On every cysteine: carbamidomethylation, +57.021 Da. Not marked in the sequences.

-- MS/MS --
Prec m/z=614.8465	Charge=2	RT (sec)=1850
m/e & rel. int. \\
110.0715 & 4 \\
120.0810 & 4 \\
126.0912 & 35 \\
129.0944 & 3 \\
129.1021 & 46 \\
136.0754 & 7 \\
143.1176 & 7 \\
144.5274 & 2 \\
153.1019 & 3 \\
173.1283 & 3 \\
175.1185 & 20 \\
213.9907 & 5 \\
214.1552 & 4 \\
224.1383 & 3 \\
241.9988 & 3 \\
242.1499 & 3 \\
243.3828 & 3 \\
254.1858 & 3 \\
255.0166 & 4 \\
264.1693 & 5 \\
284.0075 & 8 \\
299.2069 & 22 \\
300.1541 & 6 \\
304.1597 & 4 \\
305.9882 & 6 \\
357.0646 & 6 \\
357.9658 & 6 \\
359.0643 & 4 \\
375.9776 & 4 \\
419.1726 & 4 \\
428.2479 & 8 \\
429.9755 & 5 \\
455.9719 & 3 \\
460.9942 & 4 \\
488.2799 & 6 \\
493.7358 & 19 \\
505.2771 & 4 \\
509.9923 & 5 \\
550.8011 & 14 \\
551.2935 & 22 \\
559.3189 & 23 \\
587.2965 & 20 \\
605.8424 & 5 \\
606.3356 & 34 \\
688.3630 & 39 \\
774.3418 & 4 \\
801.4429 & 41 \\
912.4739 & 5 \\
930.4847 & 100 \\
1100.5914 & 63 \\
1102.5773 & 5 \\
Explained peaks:
  126.09 imm(K(ac)-NH3)
  143.12 imm(K(ac))
  175.12 y1
  299.21 b2
  300.15 int K(+42.01)E
  304.16 y2
  428.25 b3
  488.28 y4
  550.80 y9++
  559.32 y5
  605.84 p-H2O++
  606.34 p-NH3++
  688.36 y6
  801.44 y7
  912.47 y8-H2O
  930.48 y8
  1100.59 y9
Candidates:
1. KK(+42.01)EIEAAIER | probable, 95%
PTMs: acetylation on K2
Chemical formula: C53H93N15O18
Calculated mass: 1227.6823 Da
Precursor error: -3.1 ppm
Matched intensity: 65%
Bond coverage: 8 of 9
Taxon: Homo sapiens

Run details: This sample is of Homo sapiens origin. The peptides come from proteins digested with trypsin. For these spectra the fragmentation method was HCD.